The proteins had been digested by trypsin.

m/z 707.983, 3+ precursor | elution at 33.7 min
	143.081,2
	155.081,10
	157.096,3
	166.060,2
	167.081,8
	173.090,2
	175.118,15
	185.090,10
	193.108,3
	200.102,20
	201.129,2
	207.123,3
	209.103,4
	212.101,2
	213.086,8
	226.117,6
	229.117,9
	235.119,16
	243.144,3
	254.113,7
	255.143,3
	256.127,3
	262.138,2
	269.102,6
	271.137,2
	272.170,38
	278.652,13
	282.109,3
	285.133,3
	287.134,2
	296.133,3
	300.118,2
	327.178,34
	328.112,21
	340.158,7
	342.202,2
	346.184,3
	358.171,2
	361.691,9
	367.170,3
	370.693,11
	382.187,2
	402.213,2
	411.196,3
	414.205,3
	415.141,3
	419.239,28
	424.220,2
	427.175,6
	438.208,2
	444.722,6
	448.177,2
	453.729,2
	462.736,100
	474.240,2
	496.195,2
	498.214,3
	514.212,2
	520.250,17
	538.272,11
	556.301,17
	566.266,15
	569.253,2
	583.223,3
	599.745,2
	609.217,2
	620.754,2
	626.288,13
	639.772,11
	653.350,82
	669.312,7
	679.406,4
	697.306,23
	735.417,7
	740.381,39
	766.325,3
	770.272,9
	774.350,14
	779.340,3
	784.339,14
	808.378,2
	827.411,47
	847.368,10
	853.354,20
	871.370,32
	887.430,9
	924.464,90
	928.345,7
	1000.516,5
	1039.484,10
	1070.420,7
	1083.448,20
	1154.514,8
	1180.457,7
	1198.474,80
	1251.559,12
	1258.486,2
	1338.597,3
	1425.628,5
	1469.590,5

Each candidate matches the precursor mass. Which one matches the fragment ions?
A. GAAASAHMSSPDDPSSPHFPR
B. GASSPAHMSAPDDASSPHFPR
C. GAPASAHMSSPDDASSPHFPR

GAAASAHMSSPDDPSSPHFPR, candidate A. Matched b and y ion counts: 32 for A, 12 for B and 13 for C.

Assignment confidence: confident, 99%
Identified fragments: 175.12: y1; 272.17: y2; 419.24: y3; 556.30: y4; 278.65: y4++; 653.35: y5; 327.18: y5++; 740.38: y6; 370.69: y6++; 827.41: y7; 414.21: y7++; 924.46: y8; 462.74: y8++; 1039.48: y9; 520.25: y9++; 1154.51: y10; 1251.56: y11; 626.29: y11++; 1338.60: y12; 1425.63: y13; 847.37: y15++; 200.10: b3; 271.14: b4; 358.17: b5; 566.27: b7; 697.31: b8; 784.34: b9; 871.37: b10; 1083.45: b12; 1198.47: b13; 599.75: b13++; 1469.59: b16; 255.14: y2-NH3; 402.21: y3-NH3; 361.69: y6-H2O++; 453.73: y8-H2O++; 569.25: y10-NH3++; 340.16: b5-H2O; 411.20: b6-H2O; 766.33: b9-H2O; 853.35: b10-H2O; 1180.46: b13-H2O; 243.14: a4; 538.27: a7; 669.31: a8; 143.08: int(AA); 157.10: int(SP-CO); 167.08: int(SP-H2O); 185.09: int(SP); 207.12: int(PH-CO); 209.10: int(AH); 213.09: int(PD); 235.12: int(PH); 282.11: int(SPD-H2O); 285.13: int(HF); 296.13: int(SAH); 300.12: int(SPD); 328.11: int(PDD); 367.17: int(ASAH); 382.19: int(PHF); 415.14: int(SPDD); 427.18: int(SAHM)